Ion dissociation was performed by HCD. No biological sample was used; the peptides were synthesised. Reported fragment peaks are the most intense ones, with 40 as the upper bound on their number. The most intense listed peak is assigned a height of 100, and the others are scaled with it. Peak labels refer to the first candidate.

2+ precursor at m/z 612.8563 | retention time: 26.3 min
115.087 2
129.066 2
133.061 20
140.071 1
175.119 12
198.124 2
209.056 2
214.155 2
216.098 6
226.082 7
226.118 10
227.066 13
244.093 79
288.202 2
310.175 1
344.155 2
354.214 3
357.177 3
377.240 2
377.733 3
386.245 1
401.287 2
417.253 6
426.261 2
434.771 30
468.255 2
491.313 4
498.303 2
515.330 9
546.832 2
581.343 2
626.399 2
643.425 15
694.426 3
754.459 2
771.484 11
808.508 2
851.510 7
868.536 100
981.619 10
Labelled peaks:
175.119 y_1
288.202 y_2
401.287 y_3
515.330 y_4
643.425 y_5
771.484 y_6
386.245 y_6²⁺
868.536 y_7
434.771 y_7²⁺
981.619 y_8
491.313 y_8²⁺
244.093 b_2
357.177 b_3
498.303 y_4-NH3
626.399 y_5-NH3
754.459 y_6-NH3
377.733 y_6-NH3²⁺
851.510 y_7-NH3
426.261 y_7-NH3²⁺
546.832 y_9-NH3²⁺
226.082 b_2-H2O
227.066 b_2-NH3
216.098 a_2
198.124 internal-PQ-CO
226.118 internal-PQ
354.214 internal-PQK
468.255 internal-PQKN
581.343 internal-PQKNL
694.426 internal-PQKNLL
Best hit: DQLPQKNLLR, confident
Formula: C53H93N17O16
Calculated monoisotopic mass: 1223.6986 Da
Intensity explained: 89%
Measured neutral mass: 1223.698 Da